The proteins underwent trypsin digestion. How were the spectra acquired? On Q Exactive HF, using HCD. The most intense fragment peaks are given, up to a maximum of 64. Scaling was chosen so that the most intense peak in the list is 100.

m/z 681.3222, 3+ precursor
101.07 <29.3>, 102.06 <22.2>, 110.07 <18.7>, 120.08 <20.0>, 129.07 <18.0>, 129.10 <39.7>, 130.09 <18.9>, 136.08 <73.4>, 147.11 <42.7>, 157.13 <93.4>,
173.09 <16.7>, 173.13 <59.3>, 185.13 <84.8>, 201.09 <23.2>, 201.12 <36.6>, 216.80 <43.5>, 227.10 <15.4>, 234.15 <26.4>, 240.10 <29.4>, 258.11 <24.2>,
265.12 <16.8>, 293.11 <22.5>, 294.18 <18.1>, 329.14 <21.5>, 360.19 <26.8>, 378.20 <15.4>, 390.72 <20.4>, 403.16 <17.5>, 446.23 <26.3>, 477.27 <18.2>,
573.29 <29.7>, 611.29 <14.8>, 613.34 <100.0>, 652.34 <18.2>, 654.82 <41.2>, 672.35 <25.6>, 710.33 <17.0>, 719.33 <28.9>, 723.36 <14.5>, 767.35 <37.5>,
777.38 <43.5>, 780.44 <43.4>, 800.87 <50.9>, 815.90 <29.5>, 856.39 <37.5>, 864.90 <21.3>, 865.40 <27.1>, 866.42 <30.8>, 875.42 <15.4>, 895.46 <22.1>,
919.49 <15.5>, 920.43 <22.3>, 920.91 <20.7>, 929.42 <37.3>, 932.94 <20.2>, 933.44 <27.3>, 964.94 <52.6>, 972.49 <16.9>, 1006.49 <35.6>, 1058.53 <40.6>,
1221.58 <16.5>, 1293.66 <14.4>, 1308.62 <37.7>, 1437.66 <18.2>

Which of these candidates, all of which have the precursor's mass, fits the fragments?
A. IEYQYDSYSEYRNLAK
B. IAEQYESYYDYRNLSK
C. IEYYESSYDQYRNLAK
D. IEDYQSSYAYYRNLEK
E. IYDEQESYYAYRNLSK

IAEQYESYYDYRNLSK, labeled B.

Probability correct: 0.99
Marked peaks: 157.13 -> a2, 185.13 -> b2, 136.08 -> imm(Y), 173.13 -> internal LS-CO, 964.94 -> y15 2+, 800.87 -> y12 2+, 780.44 -> y6, 147.11 -> y1, 654.82 -> y10 2+, 1058.53 -> y8, 129.10 -> y1-H2O, 1308.62 -> y10, 856.39 -> y13-NH3 2+, 929.42 -> y14 2+, 201.12 -> internal LS, 240.10 -> internal EQ-H2O, 101.07 -> imm(Q), 719.33 -> y11 2+, 865.40 -> y13 2+ 13C, 234.15 -> y2, 258.11 -> internal EQ, 201.09 -> internal AE, 293.11 -> internal YE, 102.06 -> imm(E), 895.46 -> y7, 329.14 -> internal AEQ, 864.90 -> y13 2+, 920.91 -> y14-NH3 2+, 390.72 -> y6 2+, 130.09 -> y1-NH3, 1437.66 -> y11, 710.33 -> y11-H2O 2+, 265.12 -> internal YE-CO, 173.09 -> internal AE-CO, 1221.58 -> y9, 611.29 -> y9 2+